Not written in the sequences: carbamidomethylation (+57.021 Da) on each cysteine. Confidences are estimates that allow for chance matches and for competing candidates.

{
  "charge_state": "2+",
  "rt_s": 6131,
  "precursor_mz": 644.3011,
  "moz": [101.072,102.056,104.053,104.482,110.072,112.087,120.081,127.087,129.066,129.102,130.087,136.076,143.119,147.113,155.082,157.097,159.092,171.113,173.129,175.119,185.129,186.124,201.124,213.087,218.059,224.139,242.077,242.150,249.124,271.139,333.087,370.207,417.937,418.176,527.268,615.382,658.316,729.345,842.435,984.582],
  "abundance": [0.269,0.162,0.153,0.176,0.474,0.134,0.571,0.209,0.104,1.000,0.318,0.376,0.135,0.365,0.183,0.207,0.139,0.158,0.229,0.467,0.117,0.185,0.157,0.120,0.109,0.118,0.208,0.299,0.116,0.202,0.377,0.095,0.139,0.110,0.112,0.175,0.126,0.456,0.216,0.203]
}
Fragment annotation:
  104.053 imm(M)
  110.072 imm(H)
  112.087 imm(R-NH3)
  175.119 y1
  218.059 b2
  333.087 b3
  527.268 y5
  658.316 y6
  729.345 y7
  842.435 y8
Ranked matches:
1. GCDLIAMASHGR (very high)
Modified residues: only the fixed ones; Chemical formula: C51H86N18O17S2; Mass error: +1.3 ppm; Share of listed intensity explained: 28%; Cleavages seen: 7 of 11; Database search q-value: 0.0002; From protein: Universal stress family protein (L490_2472, A0ABR4RI98); Residues: 107-118; Protein's organism: Bordetella bronchiseptica; Residues the ladder does not order: G1-C2, A8-G11

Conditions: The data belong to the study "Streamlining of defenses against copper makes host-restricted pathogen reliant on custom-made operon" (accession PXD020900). The specimen is from Bordetella bronchiseptica. Sample details: material: cells; medium: Stainer-Scholte medium. Protease used: trypsin. Instrument for these spectra: Q Exactive.